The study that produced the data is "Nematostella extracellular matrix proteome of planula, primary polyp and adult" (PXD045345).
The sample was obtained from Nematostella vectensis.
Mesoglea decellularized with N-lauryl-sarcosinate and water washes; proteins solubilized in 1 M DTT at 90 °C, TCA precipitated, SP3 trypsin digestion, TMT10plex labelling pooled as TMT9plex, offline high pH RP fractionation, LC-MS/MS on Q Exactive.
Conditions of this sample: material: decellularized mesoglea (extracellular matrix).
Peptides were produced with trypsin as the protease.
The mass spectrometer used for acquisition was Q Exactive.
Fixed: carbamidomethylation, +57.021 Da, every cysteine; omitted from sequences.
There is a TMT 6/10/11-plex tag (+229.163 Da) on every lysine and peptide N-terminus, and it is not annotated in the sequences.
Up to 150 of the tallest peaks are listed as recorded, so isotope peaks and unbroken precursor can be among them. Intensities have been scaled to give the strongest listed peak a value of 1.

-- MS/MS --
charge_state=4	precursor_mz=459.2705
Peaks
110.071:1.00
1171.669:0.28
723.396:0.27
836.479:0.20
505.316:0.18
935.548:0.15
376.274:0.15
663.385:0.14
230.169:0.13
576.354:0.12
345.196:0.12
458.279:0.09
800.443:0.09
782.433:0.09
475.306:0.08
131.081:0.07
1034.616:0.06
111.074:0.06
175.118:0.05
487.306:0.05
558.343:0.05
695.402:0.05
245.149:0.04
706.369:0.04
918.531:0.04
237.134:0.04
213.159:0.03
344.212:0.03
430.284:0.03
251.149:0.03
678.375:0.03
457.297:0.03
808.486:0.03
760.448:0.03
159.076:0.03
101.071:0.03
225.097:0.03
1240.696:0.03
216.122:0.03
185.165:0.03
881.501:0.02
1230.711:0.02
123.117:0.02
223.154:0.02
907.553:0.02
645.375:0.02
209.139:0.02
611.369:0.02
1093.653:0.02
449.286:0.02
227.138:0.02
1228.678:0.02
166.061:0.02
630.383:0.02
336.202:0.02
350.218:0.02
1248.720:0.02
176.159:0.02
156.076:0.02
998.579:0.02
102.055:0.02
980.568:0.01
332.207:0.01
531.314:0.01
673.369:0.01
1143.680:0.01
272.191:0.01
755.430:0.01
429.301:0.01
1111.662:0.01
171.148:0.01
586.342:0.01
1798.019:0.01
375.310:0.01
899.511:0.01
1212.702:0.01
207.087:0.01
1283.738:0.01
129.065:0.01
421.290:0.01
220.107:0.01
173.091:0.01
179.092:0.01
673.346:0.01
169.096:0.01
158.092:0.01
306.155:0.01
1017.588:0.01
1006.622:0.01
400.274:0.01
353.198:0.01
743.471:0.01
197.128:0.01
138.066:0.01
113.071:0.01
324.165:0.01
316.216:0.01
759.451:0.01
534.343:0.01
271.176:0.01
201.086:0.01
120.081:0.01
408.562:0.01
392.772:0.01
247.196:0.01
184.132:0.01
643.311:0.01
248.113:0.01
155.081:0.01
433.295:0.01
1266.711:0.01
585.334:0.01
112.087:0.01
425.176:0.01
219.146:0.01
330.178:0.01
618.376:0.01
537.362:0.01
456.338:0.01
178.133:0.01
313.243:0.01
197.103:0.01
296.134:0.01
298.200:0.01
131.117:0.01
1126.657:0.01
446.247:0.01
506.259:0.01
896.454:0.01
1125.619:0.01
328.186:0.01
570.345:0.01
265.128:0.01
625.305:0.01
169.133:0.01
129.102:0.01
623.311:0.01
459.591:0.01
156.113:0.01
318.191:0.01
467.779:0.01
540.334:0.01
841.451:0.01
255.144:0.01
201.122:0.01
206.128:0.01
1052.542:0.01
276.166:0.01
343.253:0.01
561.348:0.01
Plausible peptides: {"DLQHLVVHSAEK": "99%"}
Modified residues: only the fixed ones; Formula: C76[13C]8H138N20[15N]2O23; Error: +0.8 ppm; Intensity explained: 79%; Cleavages seen: 10 of 11; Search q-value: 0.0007; Protein: SPC3 (NEMVEDRAFT_v1g129977, A7SSI6); Location: 395-406; Neutral mass: 1833.053 Da; Stretches of unproven order: L2-Q3
Fragment assignments: 376.27 y1 +K | 505.32 y2 +E | 576.35 y3 +A | 663.39 y4 +S | 800.44 y5 +H | 899.51 y6 +V | 998.58 y7 +V | 1111.66 y8 +L | 1248.72 y9 +H | 345.20 b1 +D | 586.34 b3 +LQ | 723.40 b4 +H | 836.48 b5 +L | 935.55 b6 +V | 1034.62 b7 +V | 1171.67 b8 +H | 487.31 y2-H2O | 645.38 y4-H2O | 782.43 y5-H2O | 881.50 y6-H2O | 980.57 y7-H2O | 1093.65 y8-H2O | 1230.71 y9-H2O | 706.37 b4-NH3 | 353.20 b4-H2O^2 | 1017.59 b7-NH3 | 1240.70 b9-H2O | 430.28 a2 | 558.34 a3 | 695.40 a4 | 808.49 a5 | 907.55 a6 | 1006.62 a7 | 1143.68 a8 | 131.08 int(SA-CO) | 159.08 int(SA) | 173.09 int(AE-CO) | 185.17 int(LV-CO) | 197.10 int(HS-CO) | 201.09 int(AE) | 207.09 int(HS-H2O) | 209.14 int(VH-CO) | 213.16 int(LV) | 223.15 int(HL-CO) | 225.10 int(HS) | 237.13 int(VH) | 251.15 int(HL) | 296.13 int(HSA) | 306.16 int(VHS-H2O) | 324.17 int(VHS) | 336.20 int(VVH) | 350.22 int(HLV) | 425.18 int(HSAE) | 449.29 int(HLVV) | 101.07 imm Q | 102.06 imm E | 110.07 imm H | 230.17 tag ion | 111.07 imm H M+1